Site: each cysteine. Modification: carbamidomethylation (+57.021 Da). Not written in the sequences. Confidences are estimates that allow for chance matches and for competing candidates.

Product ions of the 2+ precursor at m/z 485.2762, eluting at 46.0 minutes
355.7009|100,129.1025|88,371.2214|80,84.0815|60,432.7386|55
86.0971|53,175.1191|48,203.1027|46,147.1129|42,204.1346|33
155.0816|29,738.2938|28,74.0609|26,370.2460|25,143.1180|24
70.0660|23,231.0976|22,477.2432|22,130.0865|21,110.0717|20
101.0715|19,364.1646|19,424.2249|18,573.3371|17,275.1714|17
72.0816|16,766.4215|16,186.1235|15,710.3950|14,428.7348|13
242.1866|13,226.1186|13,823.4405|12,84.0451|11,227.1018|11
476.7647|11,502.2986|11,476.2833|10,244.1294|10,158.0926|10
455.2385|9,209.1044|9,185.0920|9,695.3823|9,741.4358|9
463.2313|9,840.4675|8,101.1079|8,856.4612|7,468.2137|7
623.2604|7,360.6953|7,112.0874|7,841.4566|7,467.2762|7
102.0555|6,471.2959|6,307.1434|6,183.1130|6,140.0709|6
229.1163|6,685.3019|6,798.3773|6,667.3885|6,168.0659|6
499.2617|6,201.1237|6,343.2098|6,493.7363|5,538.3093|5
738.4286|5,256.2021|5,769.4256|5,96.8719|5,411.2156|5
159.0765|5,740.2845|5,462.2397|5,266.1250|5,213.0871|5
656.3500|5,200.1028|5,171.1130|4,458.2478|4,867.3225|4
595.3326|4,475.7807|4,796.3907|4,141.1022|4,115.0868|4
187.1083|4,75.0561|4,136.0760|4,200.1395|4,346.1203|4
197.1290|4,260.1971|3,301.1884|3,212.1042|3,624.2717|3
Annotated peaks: immonium P = 70.0660 | immonium V = 72.0816 | immonium K-NH3 = 84.0815 | immonium L/I = 86.0971 | immonium K = 101.1079 | immonium R-NH3 = 112.0874 | y_1-H2O+ = 129.1025 | y_1-NH3+ = 130.0865 | y_1+ = 147.1129 | y_2-H2O+ = 186.1235 | y_2-NH3+ = 187.1083 | a_2+ = 201.1237 | y_2+ = 204.1346 | b_2+ = 229.1163 | y_3+ = 275.1714 | y_7++ = 371.2214 | y_8++ = 428.7348 | y_5+ = 471.2959 | p-NH3++ = 476.7647 | b_4+ = 499.2617 | a_6+ = 667.3885 | b_6+ = 695.3823 | a_7+ = 738.4286 | y_7+ = 741.4358 | b_7+ = 766.4215 | b_8+ = 823.4405 | y_8+ = 856.4612
Leading candidate: LDNRPVAGK
ID confidence: 99%
Could also be: none found
Chemical formula: C41H72N14O13; Share of listed intensity explained: 40%; Backbone bonds with an ion: 6 of 8; Observed mass: 968.538 Da
Likely also present: TEDCVGCK [z=2] - b_2+ = 231.0976 | y_2+ = 307.1434 | y_3+ = 364.1646 | y_4+ = 463.2313 | y_5+ = 623.2604 | y_6+ = 738.2938

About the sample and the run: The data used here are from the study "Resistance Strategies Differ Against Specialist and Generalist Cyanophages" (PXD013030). Digestion: trypsin. Spectra were acquired by HCD fragmentation; the instrument was Q Exactive.